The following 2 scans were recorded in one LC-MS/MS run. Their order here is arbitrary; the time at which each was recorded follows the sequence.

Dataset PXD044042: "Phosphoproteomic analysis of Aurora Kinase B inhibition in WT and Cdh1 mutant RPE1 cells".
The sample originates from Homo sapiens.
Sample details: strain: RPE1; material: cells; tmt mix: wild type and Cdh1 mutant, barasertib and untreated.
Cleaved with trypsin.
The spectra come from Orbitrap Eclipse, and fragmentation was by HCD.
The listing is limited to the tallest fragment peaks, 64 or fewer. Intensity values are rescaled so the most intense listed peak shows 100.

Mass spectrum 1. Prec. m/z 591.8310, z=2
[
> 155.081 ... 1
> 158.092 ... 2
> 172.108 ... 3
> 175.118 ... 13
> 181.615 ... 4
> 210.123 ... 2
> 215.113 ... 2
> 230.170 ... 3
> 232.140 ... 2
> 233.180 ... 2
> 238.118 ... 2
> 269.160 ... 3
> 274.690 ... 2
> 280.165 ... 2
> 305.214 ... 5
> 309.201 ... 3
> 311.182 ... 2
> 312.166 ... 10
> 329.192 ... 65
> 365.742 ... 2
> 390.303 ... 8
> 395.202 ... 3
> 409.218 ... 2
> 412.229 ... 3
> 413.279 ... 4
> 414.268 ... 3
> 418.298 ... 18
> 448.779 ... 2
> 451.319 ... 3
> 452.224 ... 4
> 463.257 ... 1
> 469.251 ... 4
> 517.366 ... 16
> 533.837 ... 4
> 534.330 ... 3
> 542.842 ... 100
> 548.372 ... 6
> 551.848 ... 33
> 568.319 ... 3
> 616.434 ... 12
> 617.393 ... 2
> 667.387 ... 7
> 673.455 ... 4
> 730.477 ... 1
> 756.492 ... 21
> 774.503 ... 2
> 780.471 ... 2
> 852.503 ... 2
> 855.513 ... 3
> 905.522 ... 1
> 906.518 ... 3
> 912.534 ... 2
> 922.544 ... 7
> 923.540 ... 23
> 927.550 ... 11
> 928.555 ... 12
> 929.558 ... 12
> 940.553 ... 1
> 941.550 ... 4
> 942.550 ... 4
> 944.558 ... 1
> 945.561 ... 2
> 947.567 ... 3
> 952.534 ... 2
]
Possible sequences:
1) (tmtpro)-IVVGT(ph)PGR: near certain, 99%
Assignments: 542.842 -> p-H3PO4^2+, 329.192 -> y3, 756.492 -> b5-H3PO4, 418.298 -> b1, 517.366 -> b2, 175.118 -> y1, 616.434 -> b3, 312.166 -> y3-NH3, 390.303 -> a1, 667.387 -> y7-H3PO4, 305.214 -> cleaved tag, 673.455 -> b4, 469.251 -> y5-H3PO4, 412.229 -> y4-H3PO4, 568.319 -> y6-H3PO4, 311.182 -> y3-H2O, 215.113 -> y2-NH3, 158.092 -> y1-NH3, 232.140 -> y2, 155.081 -> PG internal
Eluted at 27.3 min

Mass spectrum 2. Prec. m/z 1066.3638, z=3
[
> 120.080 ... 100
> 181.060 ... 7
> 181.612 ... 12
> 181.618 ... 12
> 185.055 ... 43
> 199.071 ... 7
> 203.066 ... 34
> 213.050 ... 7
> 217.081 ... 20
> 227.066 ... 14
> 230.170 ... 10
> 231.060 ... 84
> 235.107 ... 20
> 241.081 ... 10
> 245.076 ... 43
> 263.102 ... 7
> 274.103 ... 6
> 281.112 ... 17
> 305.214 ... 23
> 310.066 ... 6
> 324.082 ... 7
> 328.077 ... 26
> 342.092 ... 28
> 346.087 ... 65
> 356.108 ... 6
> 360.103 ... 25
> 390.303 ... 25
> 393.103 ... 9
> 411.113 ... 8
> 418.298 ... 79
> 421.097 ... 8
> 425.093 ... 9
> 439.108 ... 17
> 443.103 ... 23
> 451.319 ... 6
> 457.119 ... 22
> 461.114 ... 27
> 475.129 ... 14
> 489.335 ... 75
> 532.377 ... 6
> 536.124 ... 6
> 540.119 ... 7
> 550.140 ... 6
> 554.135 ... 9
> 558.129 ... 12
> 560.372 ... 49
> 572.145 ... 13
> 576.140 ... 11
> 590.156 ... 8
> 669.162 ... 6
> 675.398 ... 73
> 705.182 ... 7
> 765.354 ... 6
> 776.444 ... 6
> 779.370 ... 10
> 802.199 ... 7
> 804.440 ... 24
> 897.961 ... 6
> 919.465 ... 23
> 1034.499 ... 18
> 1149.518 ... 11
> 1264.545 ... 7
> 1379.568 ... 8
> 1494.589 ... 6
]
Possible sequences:
1) (tmtpro)-LAADEDDDDDDEEDDDEDDDDDDFD: near certain, 99%
Assignments: 120.080 -> imm(F), 231.060 -> DD internal, 418.298 -> b1, 489.335 -> b2, 675.398 -> b4, 346.087 -> DDD internal, 560.372 -> b3, 245.076 -> DE internal, 203.066 -> DD-CO internal, 342.092 -> DED-H2O internal, 461.114 -> DDDD internal, 360.103 -> DED internal, 390.303 -> a1, 804.440 -> b5, 919.465 -> b6, 305.214 -> cleaved tag, 217.081 -> DE-CO internal, 1034.499 -> b7, 281.112 -> y2, 475.129 -> DEDD internal, 227.066 -> DE-H2O internal, 1149.518 -> b8, 1379.568 -> b10, 263.102 -> y2-H2O, 1264.545 -> b9, 532.377 -> a3, 776.444 -> a5, 1494.589 -> b11
Eluted at 41.4 min